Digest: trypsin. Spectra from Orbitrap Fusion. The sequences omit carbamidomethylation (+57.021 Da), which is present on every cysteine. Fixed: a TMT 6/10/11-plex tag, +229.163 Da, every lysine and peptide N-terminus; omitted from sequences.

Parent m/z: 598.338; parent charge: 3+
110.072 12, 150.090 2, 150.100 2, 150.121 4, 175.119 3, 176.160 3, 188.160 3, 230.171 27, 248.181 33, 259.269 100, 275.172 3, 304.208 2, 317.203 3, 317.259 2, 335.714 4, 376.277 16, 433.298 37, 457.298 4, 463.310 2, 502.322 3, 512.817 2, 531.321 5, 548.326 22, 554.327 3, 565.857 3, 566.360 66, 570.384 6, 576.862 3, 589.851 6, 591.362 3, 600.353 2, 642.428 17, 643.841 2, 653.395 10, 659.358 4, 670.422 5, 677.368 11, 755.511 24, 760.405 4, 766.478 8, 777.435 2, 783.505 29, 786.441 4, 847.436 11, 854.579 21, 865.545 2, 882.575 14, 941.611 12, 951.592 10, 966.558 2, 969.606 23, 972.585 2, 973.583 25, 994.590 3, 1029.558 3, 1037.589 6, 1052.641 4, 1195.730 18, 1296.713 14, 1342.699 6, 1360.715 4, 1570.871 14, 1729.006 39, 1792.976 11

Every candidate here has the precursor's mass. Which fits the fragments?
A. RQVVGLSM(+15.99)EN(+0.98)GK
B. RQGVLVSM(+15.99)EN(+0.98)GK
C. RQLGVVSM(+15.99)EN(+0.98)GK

B - RQGVLVSM(+15.99)EN(+0.98)GK.

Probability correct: 0.99
Peak annotations:
whole tag 230.171
b4++ 335.714
y1 376.277
y2 433.298
y3 548.326
b3-NH3 554.327
a4 642.428
b4-NH3 653.395
y4-H2O 659.358
b4 670.422
y4 677.368
a5 755.511
y5-CH4SO 760.405
b5-NH3 766.478
b5 783.505
y6-CH4SO 847.436
a6 854.579
b6-NH3 865.545
b6 882.575
a7 941.611
b7-H2O 951.592
b7 969.606
b8-CH4SO 1052.641
b10-CH4SO 1296.713
b10-H2O 1342.699
b10 1360.715